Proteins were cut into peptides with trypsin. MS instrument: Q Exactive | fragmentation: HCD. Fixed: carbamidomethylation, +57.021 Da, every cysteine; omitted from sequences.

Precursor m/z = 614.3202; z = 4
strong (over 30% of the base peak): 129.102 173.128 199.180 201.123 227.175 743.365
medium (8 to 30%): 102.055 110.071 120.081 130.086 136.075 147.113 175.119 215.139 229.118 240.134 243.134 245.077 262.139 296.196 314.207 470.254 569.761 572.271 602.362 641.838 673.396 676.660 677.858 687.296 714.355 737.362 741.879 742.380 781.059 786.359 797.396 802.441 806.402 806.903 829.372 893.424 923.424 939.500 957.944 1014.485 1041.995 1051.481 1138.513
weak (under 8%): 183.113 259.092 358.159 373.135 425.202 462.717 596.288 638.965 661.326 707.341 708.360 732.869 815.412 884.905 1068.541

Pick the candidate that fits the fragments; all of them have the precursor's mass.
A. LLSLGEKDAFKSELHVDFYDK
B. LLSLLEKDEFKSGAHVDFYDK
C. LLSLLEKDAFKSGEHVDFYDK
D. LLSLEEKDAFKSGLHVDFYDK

Candidate B: LLSLLEKDEFKSGAHVDFYDK.

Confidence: 0.99
Ion assignments:
y1	147.113
y2	262.139
y3	425.202
y4	572.271
y5	687.296
y6	786.359
y7	923.424
y9	1051.481
y10	1138.513
y10^2	569.761
y12^2	707.341
y14^2	829.372
y15^2	893.424
y16^2	957.944
y16^3	638.965
y17^2	1014.485
y17^3	676.660
y18^3	714.355
y19^3	743.365
y20^3	781.059
b2	227.175
b3	314.207
y1-H2O	129.102
y1-NH3	130.086
y15-NH3^2	884.905
b3-H2O	296.196
a2	199.180
internal LS-CO	173.128
internal LS-H2O	183.113
internal LS	201.123
internal LE-CO	215.139
internal LE	243.134
internal DE	245.077
immonium E	102.055
immonium H	110.071
immonium F	120.081
immonium Y	136.075